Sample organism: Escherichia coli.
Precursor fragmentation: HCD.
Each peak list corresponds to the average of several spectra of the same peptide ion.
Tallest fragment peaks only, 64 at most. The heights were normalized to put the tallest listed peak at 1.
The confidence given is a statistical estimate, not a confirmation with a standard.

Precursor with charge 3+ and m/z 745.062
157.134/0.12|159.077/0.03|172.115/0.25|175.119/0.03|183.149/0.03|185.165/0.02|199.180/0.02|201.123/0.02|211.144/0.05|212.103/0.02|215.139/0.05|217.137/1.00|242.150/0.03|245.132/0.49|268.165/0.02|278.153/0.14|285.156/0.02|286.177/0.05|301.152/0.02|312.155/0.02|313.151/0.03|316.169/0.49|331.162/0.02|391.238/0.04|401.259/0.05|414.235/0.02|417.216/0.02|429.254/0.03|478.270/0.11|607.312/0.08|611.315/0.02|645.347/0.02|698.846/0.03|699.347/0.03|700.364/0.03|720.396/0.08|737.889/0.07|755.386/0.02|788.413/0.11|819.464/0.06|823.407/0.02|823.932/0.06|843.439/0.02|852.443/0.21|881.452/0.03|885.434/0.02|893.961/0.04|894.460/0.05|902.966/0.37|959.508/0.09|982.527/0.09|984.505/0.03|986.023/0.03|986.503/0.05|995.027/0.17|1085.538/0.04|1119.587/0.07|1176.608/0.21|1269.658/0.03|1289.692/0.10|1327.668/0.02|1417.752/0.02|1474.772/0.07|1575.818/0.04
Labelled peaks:
278.153: y2 +MK
391.238: y3 +L
478.270: y4 +S
607.312: y5 +E
720.396: y6 +I
819.464: y7 +V
982.527: y8 +Y
1119.587: y9 +H
1176.608: y10 +G
1289.692: y11 +L
645.347: y11(2+)
1417.752: y12 +Q
1474.772: y13 +G
737.889: y13(2+)
1575.818: y14 +T
788.413: y14(2+)
823.932: y15(2+) +A
852.443: y16(2+) +G
902.966: y17(2+) +T
959.508: y18(2+) +I
995.027: y19(2+) +A
245.132: b2 +MI
316.169: b3 +A
429.254: b4 +I
843.439: y16-18(2+)
893.961: y17-18(2+)
894.460: y17-17(2+)
986.023: y19-18(2+)
699.347: b14-17(2+)
217.137: a2
401.259: a4
159.077: internal TG
201.123: internal SL
215.139: internal IT
242.150: internal QL
268.165: internal AIT-18
286.177: internal AIT
331.162: internal TGAT
Hits:
1. MIAITGATGQLGHYVIESLMK: near certain, 99%
PTMs: none
Formula: C99H165N25O29S2
Share of listed intensity explained: 82%
Cleavages seen: 18 of 20
Order taken from the database: M1-I2, M20-K21